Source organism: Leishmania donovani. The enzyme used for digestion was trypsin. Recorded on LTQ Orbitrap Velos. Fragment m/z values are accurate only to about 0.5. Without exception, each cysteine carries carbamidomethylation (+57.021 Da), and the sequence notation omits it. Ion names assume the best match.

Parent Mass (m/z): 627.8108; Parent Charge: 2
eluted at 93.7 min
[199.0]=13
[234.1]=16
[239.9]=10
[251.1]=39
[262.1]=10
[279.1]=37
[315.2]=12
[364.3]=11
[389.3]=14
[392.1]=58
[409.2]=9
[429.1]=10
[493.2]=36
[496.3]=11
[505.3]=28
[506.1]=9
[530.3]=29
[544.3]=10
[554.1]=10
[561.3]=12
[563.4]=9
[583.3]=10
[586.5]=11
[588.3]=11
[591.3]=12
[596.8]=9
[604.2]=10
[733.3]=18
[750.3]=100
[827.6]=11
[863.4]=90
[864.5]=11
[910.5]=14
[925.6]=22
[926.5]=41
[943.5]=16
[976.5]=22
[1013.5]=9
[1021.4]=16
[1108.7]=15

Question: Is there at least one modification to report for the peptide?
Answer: No modifications to list.

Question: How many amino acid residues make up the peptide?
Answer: It has 10 residues.

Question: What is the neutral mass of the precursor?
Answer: The value is 1253.607 Da, the product of (m/z − 1.00728) and 2.

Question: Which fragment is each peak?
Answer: y2 234.1 | a2 251.1 | b2-NH3 262.1 | b2 279.1 | y3-H2O 315.2 | a3 364.3 | b3 392.1 | y4 493.2 | b4 505.3 | y6-NH3 733.3 | y6 750.3 | y7 863.4 | y7 M+1 864.5 | y8 976.5 | b8 1021.4

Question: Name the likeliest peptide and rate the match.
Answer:
- DYILQECVSK	very strong